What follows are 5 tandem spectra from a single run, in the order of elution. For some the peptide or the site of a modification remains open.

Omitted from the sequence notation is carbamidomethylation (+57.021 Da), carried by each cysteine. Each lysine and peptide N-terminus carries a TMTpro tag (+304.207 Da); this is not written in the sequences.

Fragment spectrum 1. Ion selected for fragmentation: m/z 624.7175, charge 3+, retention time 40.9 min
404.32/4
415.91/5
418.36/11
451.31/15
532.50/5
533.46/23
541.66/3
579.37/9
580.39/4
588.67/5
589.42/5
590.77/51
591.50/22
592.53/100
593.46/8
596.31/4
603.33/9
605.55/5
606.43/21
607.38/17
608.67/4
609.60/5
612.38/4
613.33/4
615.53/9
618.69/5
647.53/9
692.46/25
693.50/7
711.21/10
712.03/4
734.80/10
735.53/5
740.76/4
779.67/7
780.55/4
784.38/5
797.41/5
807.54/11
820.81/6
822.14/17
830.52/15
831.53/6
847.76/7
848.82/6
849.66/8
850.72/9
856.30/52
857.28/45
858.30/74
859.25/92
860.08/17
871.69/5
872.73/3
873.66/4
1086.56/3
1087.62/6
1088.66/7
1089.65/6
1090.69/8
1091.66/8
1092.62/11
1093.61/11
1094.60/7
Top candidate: VNKDDIQK (prob. 0.70)
Neutral mass: 1871.131 Da
Annotation: b5++ (590.77), y3 (692.46), b4++ (533.46), y1 (451.31), y4 (807.54), y7++ (734.80), b6++ (647.53), y2 (579.37), y3 M+1 (693.50), y2 M+1 (580.39)

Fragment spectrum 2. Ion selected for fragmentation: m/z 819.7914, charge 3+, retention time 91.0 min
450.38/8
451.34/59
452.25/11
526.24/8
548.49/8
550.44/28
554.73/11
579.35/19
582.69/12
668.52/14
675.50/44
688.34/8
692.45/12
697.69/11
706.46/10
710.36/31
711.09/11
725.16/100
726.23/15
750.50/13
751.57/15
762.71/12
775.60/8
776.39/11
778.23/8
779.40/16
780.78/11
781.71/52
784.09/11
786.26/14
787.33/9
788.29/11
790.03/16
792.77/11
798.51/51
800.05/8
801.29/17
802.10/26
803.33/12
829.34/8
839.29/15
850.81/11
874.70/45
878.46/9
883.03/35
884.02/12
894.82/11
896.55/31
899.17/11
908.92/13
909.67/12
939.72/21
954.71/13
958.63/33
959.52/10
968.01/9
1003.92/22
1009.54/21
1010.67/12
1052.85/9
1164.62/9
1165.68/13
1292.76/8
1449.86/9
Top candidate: SGSTITAEIQGVIDACVK (prob. 0.99)
Mods: only the fixed ones | Neutral mass: 2456.352 Da
Annotation: b12++ (725.16), y1 (451.34), b13++ (781.71), b15++ (874.70), b11++ (675.50), y3 (710.36), y5 (896.55), y2 (550.44), y6 (1009.54), b14++ (839.29), b5 (750.50), y8 (1165.68), b16++ (954.71), y6 M+1 (1010.67), y3-H2O (692.45), y1 M+1 (452.25), b9 (1164.62), b10 (1292.76)

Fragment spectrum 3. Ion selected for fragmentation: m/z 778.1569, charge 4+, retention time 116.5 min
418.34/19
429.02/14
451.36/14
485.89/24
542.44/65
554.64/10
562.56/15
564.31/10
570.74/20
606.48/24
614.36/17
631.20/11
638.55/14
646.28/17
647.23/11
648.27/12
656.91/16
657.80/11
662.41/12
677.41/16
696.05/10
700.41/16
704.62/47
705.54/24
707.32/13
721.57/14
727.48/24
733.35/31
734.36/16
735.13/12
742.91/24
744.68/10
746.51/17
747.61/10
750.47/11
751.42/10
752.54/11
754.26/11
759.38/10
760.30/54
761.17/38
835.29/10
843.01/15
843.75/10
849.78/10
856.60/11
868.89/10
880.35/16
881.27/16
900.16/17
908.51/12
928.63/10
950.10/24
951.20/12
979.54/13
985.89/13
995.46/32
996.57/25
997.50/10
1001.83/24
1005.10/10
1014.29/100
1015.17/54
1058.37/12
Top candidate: IPVIENLGATLDQFDAIDFSDNEIR (prob. 0.99)
Mods: only the fixed ones | Neutral mass: 3108.598 Da
Annotation: y18++ (1014.29), b7++ (542.44), y8 (995.46), y6 (733.35), y8 M+1 (996.57), y16++ (950.10), b4 (727.48), b16++ (1001.83), b1 (418.34), b3 (614.36), y5 (646.28), y6 M+1 (734.36), y7 (880.35), y14++ (843.01), y12++ (721.57), b14++ (908.51), b17++ (1058.37), b5 (856.60)

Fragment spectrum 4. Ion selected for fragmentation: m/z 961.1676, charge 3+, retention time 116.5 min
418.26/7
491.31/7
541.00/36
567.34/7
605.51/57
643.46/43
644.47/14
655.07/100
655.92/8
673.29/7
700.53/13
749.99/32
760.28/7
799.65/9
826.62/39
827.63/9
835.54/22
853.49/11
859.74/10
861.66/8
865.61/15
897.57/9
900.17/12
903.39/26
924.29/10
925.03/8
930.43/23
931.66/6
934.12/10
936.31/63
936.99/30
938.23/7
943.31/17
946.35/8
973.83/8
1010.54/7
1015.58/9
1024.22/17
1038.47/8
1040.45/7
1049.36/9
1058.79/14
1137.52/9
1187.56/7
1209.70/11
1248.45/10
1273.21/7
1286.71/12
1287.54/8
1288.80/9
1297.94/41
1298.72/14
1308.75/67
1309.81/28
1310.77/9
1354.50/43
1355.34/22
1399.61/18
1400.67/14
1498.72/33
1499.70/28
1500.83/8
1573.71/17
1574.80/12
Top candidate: LGPAPLNLEVPTYEFTSDDMVIVG (prob. 0.90)
Mods: only the fixed ones | Neutral mass: 2880.481 Da
Annotation: b10++ (655.07), b10 (1308.75), y9 (936.31), b9++ (605.51), b22++ (1354.50), b4 (643.46), b21++ (1297.94), b13-H2O++ (826.62), b8++ (541.00), b10 M+1 (1309.81), b6-H2O or b13++ (835.54), y14 (1573.71), b16++ (1024.22), b4 M+1 (644.47), b17-H2O++ (1058.79), y14 M+1 (1574.80), b14++ (900.17), b6 (853.49), b9 (1209.70), b20++ (1248.45), b21-H2O++ (1288.80), b15++ (973.83), b1 (418.26)

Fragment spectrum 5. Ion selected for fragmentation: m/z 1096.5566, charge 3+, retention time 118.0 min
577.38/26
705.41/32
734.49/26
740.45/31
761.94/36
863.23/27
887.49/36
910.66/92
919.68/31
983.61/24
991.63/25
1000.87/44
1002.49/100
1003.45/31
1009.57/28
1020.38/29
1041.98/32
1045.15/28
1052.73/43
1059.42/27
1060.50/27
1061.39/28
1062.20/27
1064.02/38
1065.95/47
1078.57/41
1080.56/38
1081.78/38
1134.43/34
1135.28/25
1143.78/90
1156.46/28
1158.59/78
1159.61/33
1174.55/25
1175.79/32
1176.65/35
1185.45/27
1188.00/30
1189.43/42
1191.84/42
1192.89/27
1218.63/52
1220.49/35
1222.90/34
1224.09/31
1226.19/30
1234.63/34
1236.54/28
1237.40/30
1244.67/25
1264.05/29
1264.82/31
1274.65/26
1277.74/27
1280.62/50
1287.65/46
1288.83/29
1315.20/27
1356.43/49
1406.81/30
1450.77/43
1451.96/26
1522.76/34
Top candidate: TLSSSTQASIEIDSLYEGVDFYTSITR (prob. 0.90)
Mods: only the fixed ones | Neutral mass: 3286.648 Da
Annotation: y8 (1002.49), b15-H2O++ (910.66), b19++ (1143.78), y10 (1158.59), b10 (1280.62), b22++ (1356.43), b17++ (1065.95), y11 (1287.65), y12 (1450.77), b8 (1080.56), y7 (887.49), b12 (1522.76), y10 M+1 (1159.61), y6 (740.45), b15++ (919.68), y8 M+1 (1003.45), b23++ (1406.81), y11 M+1 (1288.83), y18++ (1061.39), b7 (1009.57), b14++ (863.23), y12 M+1 (1451.96), y5 (577.38), b21++ (1274.65), b7-H2O (991.63)

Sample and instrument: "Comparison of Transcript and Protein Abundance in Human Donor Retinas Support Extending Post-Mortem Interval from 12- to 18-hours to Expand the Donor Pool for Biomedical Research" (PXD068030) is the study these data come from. The sample originates from Homo sapiens. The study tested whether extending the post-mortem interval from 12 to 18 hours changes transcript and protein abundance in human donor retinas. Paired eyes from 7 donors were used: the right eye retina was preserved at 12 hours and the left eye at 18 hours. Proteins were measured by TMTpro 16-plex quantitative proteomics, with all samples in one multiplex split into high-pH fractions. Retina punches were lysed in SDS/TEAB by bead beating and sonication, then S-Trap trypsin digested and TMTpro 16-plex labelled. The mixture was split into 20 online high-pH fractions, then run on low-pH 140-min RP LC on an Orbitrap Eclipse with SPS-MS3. Conditions of this sample: material: retina (macular punch inferior to fovea); mixed in multiplex: post-mortem interval 12 h and 18 h, 7 donors; fraction: high pH fraction 28% acetonitrile. Digestion of the proteins employed trypsin. Note that the data were acquired on Orbitrap Eclipse with CID fragmentation. Low-resolution MS/MS; allow 0.5 m/z on fragment masses.